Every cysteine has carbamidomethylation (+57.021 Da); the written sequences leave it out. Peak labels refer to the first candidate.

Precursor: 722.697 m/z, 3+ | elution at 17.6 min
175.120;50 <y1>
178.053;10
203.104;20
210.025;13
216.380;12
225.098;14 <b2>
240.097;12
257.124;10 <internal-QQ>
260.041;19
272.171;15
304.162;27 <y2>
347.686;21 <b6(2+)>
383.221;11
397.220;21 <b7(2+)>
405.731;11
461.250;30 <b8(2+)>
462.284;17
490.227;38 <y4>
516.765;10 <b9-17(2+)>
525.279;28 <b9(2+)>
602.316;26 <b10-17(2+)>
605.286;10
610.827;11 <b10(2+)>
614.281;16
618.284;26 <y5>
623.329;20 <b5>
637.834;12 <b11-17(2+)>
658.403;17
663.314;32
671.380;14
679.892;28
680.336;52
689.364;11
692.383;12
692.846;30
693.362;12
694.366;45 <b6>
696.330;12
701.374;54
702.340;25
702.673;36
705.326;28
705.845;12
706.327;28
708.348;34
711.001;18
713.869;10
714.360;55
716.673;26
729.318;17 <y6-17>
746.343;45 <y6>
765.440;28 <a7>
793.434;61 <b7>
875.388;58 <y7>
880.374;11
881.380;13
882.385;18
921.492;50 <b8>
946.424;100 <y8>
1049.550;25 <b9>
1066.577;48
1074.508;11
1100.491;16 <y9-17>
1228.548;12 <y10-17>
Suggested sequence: SHRLEAVQQK[+43.0058]AEQQGEER 90%
Mods: carbamylation on K10 | Calculated mass: 2165.0574 Da | Bonds covered: 13 of 17 | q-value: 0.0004 | Precursor neutral mass: 2165.069 Da | Order not shown by the fragments: S1-H2, R3-E5, G15-E16

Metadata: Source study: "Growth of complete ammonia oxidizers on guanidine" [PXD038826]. Origin (species): Candidatus Nitrospira inopinata. enzyme=trypsin. Tandem mass spectra were obtained on Q Exactive HF by means of HCD fragmentation.